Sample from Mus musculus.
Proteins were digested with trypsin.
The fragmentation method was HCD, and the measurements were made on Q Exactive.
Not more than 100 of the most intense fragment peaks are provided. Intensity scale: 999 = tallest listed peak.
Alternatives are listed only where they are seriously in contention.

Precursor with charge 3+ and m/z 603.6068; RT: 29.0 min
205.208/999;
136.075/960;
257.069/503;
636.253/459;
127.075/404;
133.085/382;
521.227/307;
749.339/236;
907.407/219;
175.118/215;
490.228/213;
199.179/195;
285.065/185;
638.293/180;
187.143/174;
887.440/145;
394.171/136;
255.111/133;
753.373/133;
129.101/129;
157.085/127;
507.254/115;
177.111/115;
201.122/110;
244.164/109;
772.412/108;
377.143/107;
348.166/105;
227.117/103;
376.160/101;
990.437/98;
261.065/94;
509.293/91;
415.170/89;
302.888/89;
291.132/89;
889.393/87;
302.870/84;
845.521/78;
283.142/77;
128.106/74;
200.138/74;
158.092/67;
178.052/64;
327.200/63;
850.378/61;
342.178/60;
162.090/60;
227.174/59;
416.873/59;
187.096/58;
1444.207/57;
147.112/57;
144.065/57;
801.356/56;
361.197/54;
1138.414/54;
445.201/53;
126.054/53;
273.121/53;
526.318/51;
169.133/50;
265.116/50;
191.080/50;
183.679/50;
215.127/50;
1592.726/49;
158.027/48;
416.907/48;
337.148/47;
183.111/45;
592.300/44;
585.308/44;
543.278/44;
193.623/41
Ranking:
#1 KGADIMYTGTLDC(+57.02)WR plus a sodium ion in place of a proton (+21.982 Da), site not determined: 90%
Protein: ADP/ATP translocase 1 (Slc25a4, P48962)
Location: 245-259
Organism: Mus musculus
Assigned peaks:
| m/z | ion |
|---|---|
| 136.08 | Y immonium |
| 158.09 | y1-NH3 |
| 175.12 | y1 |
| 361.20 | y2 |
| 376.16 | b4-H2O |
| 377.14 | b4-NH3 |
| 394.17 | b4 |
| 445.20 | y7-H2O++ |
| 490.23 | b5-NH3 |
| 507.25 | b5 |
| 521.23 | y3 |
| 636.25 | y4 |
| 638.29 | b6 |
| 749.34 | y5 |
| 801.36 | b7 |
| 850.38 | y6 |
| 889.39 | y7-H2O |
| 907.41 | y7 |
| 990.44 | y8-H2O |